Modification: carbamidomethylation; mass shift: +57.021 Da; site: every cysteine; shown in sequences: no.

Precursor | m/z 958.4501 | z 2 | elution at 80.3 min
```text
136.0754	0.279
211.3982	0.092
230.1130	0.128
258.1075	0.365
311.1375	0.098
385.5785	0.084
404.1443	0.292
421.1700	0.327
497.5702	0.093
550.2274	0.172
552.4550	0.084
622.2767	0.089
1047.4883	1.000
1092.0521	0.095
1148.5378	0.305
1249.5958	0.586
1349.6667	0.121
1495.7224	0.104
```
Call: QEYFVTTPGTEASETQK
How sure: 90%
Alternatives: none
Mods: none; Calculated monoisotopic mass: 1914.8847 Da; Precursor mass error: +0.5 ppm; Share of listed intensity explained: 85%; Backbone bonds with an ion: 5 of 16; Precursor neutral mass: 1914.886 Da; Residues the ladder does not order: Q1-E2, F4-V5, P8-K17
Annotation:
m/z 1047.4883: y10
m/z 1148.5378: y11
m/z 1249.5958: y12
m/z 1495.7224: y14
m/z 258.1075: b2
m/z 421.1700: b3
m/z 404.1443: b3-NH3
m/z 550.2274: b4-H2O
m/z 230.1130: a2
m/z 311.1375: int YF
m/z 136.0754: immonium Y

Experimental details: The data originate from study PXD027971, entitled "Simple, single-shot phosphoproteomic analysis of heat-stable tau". Species listed for the study: Macaca mulatta and Rattus norvegicus. Sample details: material: dorsolateral prefrontal cortex; time: 7 years of age; age group: young; extract: heat-stable fraction, total lysate (unenriched). Proteins were cut into peptides with trypsin. Source instrument: Q Exactive.